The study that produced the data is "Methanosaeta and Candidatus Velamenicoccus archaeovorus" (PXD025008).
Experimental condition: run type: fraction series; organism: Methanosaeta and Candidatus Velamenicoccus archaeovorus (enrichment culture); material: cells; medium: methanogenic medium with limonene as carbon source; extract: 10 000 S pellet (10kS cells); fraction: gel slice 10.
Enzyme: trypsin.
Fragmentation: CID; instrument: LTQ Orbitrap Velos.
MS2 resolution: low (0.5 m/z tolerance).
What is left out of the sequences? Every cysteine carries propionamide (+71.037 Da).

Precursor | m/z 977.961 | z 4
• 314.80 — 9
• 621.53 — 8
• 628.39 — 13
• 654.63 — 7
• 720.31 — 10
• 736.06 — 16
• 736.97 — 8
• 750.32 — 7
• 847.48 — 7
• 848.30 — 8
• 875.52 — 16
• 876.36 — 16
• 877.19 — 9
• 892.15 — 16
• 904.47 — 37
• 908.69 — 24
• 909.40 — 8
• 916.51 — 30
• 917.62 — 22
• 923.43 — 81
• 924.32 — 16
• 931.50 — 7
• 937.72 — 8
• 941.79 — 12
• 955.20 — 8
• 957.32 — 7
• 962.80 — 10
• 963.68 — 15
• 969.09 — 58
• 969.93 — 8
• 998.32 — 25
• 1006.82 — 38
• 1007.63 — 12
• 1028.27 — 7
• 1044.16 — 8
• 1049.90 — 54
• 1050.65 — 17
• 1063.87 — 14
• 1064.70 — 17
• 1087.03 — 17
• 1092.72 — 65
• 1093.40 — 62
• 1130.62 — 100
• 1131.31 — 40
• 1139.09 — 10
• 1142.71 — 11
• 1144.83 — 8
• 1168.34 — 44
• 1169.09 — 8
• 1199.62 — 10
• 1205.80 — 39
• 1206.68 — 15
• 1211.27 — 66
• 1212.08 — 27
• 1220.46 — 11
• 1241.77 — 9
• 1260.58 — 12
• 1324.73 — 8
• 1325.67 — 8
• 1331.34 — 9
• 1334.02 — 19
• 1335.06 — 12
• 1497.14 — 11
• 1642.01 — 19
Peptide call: FMELLEEIHGSGRPGEGQGPMGEYGPPPSEDLPSRR
Chance of being right: 0.90
Lower-ranked matches: none
Mods: none
Elemental formula: C168H258N48O56S2
Explained intensity: 53%
Measured neutral mass: 3907.815 Da
Order taken from the database: F1-E3, S11-R13, P14-E16, G17-E23, G25-D31, L32-R36
Peak identities:
• 314.80 — 9 [y5 2+]
• 621.53 — 8 [?]
• 628.39 — 13 [y5]
• 654.63 — 7 [y12 2+]
• 720.31 — 10 [?]
• 736.06 — 16 [y13 2+]
• 736.97 — 8 [?]
• 750.32 — 7 [b13 2+]
• 847.48 — 7 [?]
• 848.30 — 8 [?]
• 875.52 — 16 [?]
• 876.36 — 16 [?]
• 877.19 — 9 [?]
• 892.15 — 16 [b16 2+]
• 904.47 — 37 [y26 3+]
• 908.69 — 24 [?]
• 909.40 — 8 [?]
• 916.51 — 30 [?]
• 917.62 — 22 [?]
• 923.43 — 81 [y27 3+]
• 924.32 — 16 [?]
• 931.50 — 7 [?]
• 937.72 — 8 [?]
• 941.79 — 12 [?]
• 955.20 — 8 [?]
• 957.32 — 7 [?]
• 962.80 — 10 [?]
• 963.68 — 15 [?]
• 969.09 — 58 [y28 3+]
• 969.93 — 8 [?]
• 998.32 — 25 [?]
• 1006.82 — 38 [y29 3+]
• 1007.63 — 12 [?]
• 1028.27 — 7 [?]
• 1044.16 — 8 [?]
• 1049.90 — 54 [y30 3+]
• 1050.65 — 17 [?]
• 1063.87 — 14 [y20 2+]
• 1064.70 — 17 [?]
• 1087.03 — 17 [?]
• 1092.72 — 65 [y31 3+]
• 1093.40 — 62 [?]
• 1130.62 — 100 [y32 3+]
• 1131.31 — 40 [?]
• 1139.09 — 10 [?]
• 1142.71 — 11 [b9]
• 1144.83 — 8 [?]
• 1168.34 — 44 [y33 3+]
• 1169.09 — 8 [?]
• 1199.62 — 10 [b10]
• 1205.80 — 39 [y23 2+]
• 1206.68 — 15 [?]
• 1211.27 — 66 [y34 3+ or b23-H2O 2+]
• 1212.08 — 27 [?]
• 1220.46 — 11 [b23 2+]
• 1241.77 — 9 [?]
• 1260.58 — 12 [?]
• 1324.73 — 8 [?]
• 1325.67 — 8 [b12-H2O]
• 1331.34 — 9 [?]
• 1334.02 — 19 [?]
• 1335.06 — 12 [?]
• 1497.14 — 11 [?]
• 1642.01 — 19 [?]